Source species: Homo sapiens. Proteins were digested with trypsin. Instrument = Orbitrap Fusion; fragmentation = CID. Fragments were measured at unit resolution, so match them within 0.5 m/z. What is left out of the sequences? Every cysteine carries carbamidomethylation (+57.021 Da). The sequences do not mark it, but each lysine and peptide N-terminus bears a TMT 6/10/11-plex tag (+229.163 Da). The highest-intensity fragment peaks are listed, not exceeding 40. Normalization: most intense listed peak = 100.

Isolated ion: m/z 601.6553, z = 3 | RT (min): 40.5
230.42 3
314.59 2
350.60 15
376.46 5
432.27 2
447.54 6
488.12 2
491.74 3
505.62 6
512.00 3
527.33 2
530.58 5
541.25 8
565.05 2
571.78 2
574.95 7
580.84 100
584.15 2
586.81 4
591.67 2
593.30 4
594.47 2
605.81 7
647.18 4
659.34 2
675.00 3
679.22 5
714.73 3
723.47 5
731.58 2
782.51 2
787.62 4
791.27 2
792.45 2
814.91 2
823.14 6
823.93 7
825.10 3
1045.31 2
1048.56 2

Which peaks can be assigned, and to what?
y1: 376.46
y2: 447.54
y4: 723.47
b4++: 350.60
b6++: 505.62
b7++: 541.25
b9++: 679.22
b10++: 714.73

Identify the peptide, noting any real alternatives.
1. RPTDYFAEM(+15.99)AK [almost certain, 99%]

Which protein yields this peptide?
Probable rRNA-processing protein EBP2 (EBNA1BP2, Q99848), residues 132 to 142.

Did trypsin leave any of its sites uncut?
There are none.

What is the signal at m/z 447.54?
m/z 447.54 represents y2, namely the last 2 residues (AK), charge 1+.

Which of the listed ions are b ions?
b4, b6, b7, b9 and b10.